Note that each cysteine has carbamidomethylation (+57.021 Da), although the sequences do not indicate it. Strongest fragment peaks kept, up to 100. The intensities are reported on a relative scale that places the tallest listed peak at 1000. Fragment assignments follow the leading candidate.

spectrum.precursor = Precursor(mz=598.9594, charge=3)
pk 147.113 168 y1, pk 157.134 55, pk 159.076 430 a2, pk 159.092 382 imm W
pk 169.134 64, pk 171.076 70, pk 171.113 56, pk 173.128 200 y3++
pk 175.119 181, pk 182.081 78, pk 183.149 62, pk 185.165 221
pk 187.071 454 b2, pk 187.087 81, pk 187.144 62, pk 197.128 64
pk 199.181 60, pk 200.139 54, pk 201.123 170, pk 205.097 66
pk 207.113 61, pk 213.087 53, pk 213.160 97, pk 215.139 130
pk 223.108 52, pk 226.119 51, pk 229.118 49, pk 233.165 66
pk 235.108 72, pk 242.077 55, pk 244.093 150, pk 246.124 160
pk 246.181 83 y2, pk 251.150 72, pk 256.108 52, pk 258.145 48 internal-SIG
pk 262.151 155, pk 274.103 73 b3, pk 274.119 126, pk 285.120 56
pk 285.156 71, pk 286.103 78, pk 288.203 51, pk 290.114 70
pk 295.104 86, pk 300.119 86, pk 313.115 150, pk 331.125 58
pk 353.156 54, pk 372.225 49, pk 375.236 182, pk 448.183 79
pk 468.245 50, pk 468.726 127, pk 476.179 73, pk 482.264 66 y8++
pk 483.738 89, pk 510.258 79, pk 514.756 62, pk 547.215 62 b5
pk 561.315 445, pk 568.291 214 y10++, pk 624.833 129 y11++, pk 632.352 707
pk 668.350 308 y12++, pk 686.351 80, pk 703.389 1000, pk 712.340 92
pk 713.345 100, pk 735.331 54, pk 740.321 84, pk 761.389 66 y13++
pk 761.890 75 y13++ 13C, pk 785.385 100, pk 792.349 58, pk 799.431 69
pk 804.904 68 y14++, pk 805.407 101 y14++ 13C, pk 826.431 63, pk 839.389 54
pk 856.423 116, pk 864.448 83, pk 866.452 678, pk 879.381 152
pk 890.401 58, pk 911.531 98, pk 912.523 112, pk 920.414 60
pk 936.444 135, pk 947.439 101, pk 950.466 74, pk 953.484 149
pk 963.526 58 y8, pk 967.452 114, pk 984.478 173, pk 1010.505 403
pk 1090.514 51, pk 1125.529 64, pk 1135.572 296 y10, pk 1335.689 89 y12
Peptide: DASWSIGDDNFNKVVK, probability 99%
Chemical formula: C79H119N21O27
Theoretical neutral mass: 1793.8584 Da
Precursor mass error: -1.1 ppm
Bonds covered: 9 of 15
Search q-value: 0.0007
Taxon: Homo sapiens
Observed mass: 1793.856 Da

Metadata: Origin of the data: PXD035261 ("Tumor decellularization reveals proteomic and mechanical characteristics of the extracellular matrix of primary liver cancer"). Source species: Homo sapiens. Enzymatic digestion was performed using trypsin. Spectra were recorded on Orbitrap Fusion Lumos using HCD fragmentation.